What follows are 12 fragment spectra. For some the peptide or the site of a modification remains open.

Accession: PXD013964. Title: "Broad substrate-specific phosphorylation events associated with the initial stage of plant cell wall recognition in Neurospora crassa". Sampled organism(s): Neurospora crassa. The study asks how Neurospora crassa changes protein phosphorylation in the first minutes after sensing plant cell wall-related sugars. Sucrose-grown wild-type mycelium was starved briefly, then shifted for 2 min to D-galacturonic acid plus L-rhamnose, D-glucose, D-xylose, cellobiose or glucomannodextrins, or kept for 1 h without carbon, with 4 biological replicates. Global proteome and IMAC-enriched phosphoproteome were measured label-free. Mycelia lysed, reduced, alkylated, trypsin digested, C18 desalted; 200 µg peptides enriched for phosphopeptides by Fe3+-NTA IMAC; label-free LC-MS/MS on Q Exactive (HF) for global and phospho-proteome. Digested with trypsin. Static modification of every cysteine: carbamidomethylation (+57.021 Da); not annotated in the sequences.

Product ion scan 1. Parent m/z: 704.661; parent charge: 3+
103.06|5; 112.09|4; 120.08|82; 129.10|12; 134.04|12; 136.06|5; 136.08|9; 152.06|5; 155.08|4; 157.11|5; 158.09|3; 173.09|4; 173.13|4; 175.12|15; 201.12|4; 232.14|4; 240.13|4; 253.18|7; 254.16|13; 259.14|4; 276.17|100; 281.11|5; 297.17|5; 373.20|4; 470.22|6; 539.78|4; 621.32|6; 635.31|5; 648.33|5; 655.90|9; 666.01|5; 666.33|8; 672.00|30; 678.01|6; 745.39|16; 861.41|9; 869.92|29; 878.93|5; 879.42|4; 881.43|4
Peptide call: RPNSRPTS[Phospho]PMYPGSLDTR - weak or RPNS[Phospho]RPTSPMYPGSLDTR - very weak or RPNSRPT[Phospho]SPMYPGSLDTR - very weak
The site of the modification is ambiguous.
Fragment matches under the best match:
112.09: immonium R-NH3
136.08: immonium Y
155.08: int. PG
157.11: y1-H2O
158.09: y1-NH3
173.13: int. SL-CO
175.12: y1
201.12: int. SL
254.16: b2
259.14: y2-NH3
276.17: y2
297.17: b5-H2O^2+
373.20: y7^2+
470.22: int. PGSLD
635.31: b11-H3PO4^2+
648.33: y6
672.00: p-H3PO4^3+
745.39: y7
869.92: b16-H3PO4^2+

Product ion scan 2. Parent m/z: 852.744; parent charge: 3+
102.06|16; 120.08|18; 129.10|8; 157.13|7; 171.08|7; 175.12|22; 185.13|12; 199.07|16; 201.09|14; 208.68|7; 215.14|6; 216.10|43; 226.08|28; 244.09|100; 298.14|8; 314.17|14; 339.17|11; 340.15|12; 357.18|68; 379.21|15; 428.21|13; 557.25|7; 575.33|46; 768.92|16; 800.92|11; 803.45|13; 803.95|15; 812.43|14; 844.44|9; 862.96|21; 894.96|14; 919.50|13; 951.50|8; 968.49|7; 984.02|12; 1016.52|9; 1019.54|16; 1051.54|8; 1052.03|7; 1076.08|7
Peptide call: NELAELTSPTLTRPGSM[Oxidation]S[Phospho]PVGFR - moderate or NELAELTSPTLTRPGS[Phospho]M[Oxidation]SPVGFR - very weak
The site of the modification is ambiguous.
Fragment matches under the best match:
102.06: immonium E
120.08: immonium F
157.13: int. LA-CO
175.12: y1
185.13: int. LA
201.09: int. AE
215.14: int. LT
216.10: a2
226.08: b2-H2O
244.09: b2
314.17: int. ELA
339.17: b3-H2O
340.15: b3-NH3
357.18: b3
379.21: y3
428.21: b4
557.25: b5
575.33: y5
800.92: y15-H3PO4^2+
844.44: y16-H3PO4^2+
894.96: y17-H3PO4^2+
951.50: y18-H3PO4^2+
1051.54: y20-H3PO4^2+

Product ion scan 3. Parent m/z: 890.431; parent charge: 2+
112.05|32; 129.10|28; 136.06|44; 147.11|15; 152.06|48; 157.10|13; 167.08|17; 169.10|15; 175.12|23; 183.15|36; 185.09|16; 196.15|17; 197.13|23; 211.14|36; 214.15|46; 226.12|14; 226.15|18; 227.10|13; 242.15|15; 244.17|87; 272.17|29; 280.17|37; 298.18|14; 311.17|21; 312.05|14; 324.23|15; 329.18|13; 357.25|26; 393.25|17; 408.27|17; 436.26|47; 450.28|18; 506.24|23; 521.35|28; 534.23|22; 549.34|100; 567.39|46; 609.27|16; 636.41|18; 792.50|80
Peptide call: QISPLSTSGNVSPTS[Phospho]PK - moderate or QISPLSTSGNVSPT[Phospho]SPK - very weak
The site of the modification is ambiguous.
Fragment matches under the best match:
129.10: y1-H2O
147.11: y1
214.15: a2
226.15: y2-H2O
242.15: b2
244.17: y2
311.17: b3-H2O
329.18: b3
609.27: y5

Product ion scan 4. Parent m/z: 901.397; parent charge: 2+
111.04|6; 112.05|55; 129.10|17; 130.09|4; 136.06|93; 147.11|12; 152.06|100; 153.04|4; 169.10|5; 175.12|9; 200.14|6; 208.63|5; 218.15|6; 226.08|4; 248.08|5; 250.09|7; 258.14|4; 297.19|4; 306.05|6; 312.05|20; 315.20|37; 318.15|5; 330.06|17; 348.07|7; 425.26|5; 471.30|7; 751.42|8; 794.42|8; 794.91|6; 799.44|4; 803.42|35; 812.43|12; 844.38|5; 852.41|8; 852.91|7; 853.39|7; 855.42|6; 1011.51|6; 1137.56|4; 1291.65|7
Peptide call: RKAS[Phospho]TVGS[Phospho]PDEAQPAK - weak or RKAST[Phospho]VGS[Phospho]PDEAQPAK - very weak or RKAS[Phospho]T[Phospho]VGSPDEAQPAK - very weak
The site of the modification is ambiguous.
Fragment matches under the best match:
129.10: y1-H2O
130.09: y1-NH3
147.11: y1
200.14: y2-H2O
218.15: y2
297.19: y3-H2O
315.20: y3
425.26: b4-H3PO4
852.41: p-H3PO4^2+
855.42: y8

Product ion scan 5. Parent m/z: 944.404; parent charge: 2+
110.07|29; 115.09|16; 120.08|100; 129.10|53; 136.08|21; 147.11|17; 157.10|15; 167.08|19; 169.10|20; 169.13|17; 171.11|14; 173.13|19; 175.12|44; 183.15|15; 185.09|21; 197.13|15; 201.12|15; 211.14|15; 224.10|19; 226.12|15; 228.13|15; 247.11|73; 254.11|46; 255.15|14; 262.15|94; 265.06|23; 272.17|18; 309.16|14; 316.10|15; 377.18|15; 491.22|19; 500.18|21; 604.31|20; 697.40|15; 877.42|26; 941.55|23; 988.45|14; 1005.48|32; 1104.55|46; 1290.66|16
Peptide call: S[Phospho]PSMDSVVQCLLNDSR - moderate or SPS[Phospho]MDSVVQCLLNDSR - very weak
The site of the modification is ambiguous.
Fragment matches under the best match:
157.10: int. PS-CO
167.08: b2-H3PO4
175.12: y1
185.09: int. PS
228.13: int. VQ
254.11: b3-H3PO4
262.15: y2
265.06: b2
377.18: y3
491.22: y4
500.18: b5-H3PO4
604.31: y5
877.42: y7
988.45: y8-NH3
1005.48: y8
1104.55: y9
1290.66: y11

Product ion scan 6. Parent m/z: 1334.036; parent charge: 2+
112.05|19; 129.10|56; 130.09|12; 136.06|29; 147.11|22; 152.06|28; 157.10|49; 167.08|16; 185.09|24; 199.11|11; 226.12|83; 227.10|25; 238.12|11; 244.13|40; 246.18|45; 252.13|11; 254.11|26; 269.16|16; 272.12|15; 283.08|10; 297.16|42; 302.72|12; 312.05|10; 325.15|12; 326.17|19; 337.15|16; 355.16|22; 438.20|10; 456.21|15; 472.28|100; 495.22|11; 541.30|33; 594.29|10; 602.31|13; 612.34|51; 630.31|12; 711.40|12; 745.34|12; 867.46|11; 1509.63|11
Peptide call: GVSAPSSTTGVDADDDES[Phospho]SVAS[Phospho]PEVK - very weak or GVSAPSSTTGVDADDDESS[Phospho]VAS[Phospho]PEVK - very weak or GVSAPSS[Phospho]TTGVDADDDESSVAS[Phospho]PEVK - very weak or GVSAPS[Phospho]STTGVDADDDESSVAS[Phospho]PEVK - very weak
The site of the modification is ambiguous.
Fragment matches under the best match:
129.10: a2
130.09: y1-NH3
147.11: y1
157.10: b2
167.08: int. PS-H2O
185.09: int. PS
199.11: int. PE-CO
226.12: b3-H2O
227.10: int. PE
244.13: b3
246.18: y2
254.11: int. PSS-H2O
272.12: int. PSS
297.16: b4-H2O
326.17: int. PEV
472.28: y4
541.30: y5-H3PO4
612.34: y6-H3PO4
711.40: y7-H3PO4

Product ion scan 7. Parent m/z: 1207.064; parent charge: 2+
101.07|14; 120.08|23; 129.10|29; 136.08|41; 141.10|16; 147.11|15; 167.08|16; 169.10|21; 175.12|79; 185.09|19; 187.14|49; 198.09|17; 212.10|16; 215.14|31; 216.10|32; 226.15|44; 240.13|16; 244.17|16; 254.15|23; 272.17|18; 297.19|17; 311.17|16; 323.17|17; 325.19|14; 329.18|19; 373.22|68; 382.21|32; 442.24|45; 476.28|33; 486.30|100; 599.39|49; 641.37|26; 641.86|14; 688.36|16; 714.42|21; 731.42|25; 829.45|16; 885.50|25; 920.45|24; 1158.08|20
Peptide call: KPSIAPSTTS[Phospho]TNLDMTPDSLTR - very weak or KPSIAPSTTST[Phospho]NLDMTPDSLTR - very weak or KPSIAPS[Phospho]TTSTNLDMTPDSLTR - very weak or KPS[Phospho]IAPSTTSTNLDMTPDSLTR - very weak
The site of the modification is ambiguous.
Fragment matches under the best match:
175.12: y1
226.15: b2
476.28: y4
688.36: y6
920.45: y8
1158.08: p-H3PO4^2+

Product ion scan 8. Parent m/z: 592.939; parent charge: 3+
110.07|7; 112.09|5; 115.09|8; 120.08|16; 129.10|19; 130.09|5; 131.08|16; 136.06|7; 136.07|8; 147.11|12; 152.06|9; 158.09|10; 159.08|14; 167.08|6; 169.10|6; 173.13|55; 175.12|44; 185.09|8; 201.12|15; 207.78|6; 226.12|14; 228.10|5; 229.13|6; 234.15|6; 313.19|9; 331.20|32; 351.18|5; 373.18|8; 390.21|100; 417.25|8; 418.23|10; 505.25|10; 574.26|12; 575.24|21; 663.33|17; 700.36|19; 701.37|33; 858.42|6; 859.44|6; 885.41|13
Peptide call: SAS[Phospho]PSKFESLASSSPSK - moderate or SASPSKFES[Phospho]LASSSPSK - very weak or SASPS[Phospho]KFESLASSSPSK - very weak
The site of the modification is ambiguous.
Fragment matches under the best match:
120.08: immonium F
129.10: y1-H2O
130.09: y1-NH3
131.08: a2
147.11: y1
159.08: b2
228.10: b3-H3PO4
234.15: y2
313.19: y3-H2O
331.20: y3
418.23: y4
663.33: y7

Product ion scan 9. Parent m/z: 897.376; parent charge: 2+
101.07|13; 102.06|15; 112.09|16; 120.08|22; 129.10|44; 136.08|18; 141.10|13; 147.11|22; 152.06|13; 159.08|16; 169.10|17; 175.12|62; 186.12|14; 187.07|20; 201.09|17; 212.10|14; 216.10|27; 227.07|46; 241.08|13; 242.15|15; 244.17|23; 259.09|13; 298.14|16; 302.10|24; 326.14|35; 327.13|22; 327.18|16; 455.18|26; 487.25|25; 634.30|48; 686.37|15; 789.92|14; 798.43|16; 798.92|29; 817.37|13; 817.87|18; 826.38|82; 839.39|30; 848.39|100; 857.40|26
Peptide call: RTS[Phospho]FGVTSEDMAQER - very weak or RTSFGVTS[Phospho]EDMAQER - very weak or RT[Phospho]SFGVTSEDMAQER - very weak or RTSFGVT[Phospho]SEDMAQER - very weak
The site of the modification is ambiguous.
Fragment matches under the best match:
101.07: immonium Q
102.06: immonium E
112.09: immonium R-NH3
120.08: immonium F
175.12: y1
327.18: b3-H3PO4
634.30: y5
848.39: p-H3PO4^2+

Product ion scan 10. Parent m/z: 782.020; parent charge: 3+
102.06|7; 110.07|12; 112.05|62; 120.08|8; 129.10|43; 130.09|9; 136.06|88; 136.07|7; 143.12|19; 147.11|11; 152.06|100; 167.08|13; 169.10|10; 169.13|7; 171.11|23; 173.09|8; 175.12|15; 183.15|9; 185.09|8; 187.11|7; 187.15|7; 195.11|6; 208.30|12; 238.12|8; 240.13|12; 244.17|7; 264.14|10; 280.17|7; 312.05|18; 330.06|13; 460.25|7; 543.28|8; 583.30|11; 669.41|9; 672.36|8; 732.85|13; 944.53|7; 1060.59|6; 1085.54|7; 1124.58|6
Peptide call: VATTS[Phospho]PPPHAT[Phospho]PVLQHQQM[Oxidation]K - weak or VATT[Phospho]SPPPHAT[Phospho]PVLQHQQM[Oxidation]K - very weak
The site of the modification is ambiguous.
Fragment matches under the best match:
110.07: immonium H
129.10: y1-H2O
130.09: y1-NH3
143.12: a2
147.11: y1
171.11: b2
244.17: a3
1060.59: y9-CH4SO
1124.58: y9

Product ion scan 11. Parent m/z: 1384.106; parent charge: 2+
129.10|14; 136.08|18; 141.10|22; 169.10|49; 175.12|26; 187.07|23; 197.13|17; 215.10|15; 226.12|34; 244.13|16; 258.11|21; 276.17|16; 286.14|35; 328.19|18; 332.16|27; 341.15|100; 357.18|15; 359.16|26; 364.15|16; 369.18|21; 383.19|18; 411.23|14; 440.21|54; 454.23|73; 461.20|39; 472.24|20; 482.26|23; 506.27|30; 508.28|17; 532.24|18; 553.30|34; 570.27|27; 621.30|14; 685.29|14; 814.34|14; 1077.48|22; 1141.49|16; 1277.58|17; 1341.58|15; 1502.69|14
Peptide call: no peptide assigned

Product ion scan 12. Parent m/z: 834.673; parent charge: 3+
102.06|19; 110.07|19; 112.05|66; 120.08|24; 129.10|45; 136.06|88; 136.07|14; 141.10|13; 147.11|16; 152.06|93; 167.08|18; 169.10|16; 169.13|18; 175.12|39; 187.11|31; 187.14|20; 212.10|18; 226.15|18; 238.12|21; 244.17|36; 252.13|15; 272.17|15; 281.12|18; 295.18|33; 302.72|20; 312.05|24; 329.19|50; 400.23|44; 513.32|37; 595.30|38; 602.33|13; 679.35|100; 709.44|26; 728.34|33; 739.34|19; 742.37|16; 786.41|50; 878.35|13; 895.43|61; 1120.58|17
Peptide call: no confident match